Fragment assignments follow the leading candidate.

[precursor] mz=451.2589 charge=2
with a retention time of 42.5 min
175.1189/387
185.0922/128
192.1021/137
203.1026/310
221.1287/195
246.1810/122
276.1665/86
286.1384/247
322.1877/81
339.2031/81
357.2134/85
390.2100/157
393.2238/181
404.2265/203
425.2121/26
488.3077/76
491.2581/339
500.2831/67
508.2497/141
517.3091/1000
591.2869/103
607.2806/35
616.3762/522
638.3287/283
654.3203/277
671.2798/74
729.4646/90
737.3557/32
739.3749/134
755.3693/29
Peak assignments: y1+ 175.1189, y2+ 276.1665, y3+ 404.2265, y4+ 517.3091, y5+ 616.3762, y6+ 729.4646, b3+ 286.1384, y4-NH3+ 500.2831
Putative peptide: GDLVLQTR, high, 99%
Modifications: none; From protein: von Willebrand factor (vwf, A0ABM3CDC4); Location: 2761-2768; Measured neutral mass: 900.503 Da

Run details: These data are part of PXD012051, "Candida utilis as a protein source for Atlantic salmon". Origin (species): Salmo salar. The enzyme used for digestion was trypsin. The peptides were measured on Q Exactive.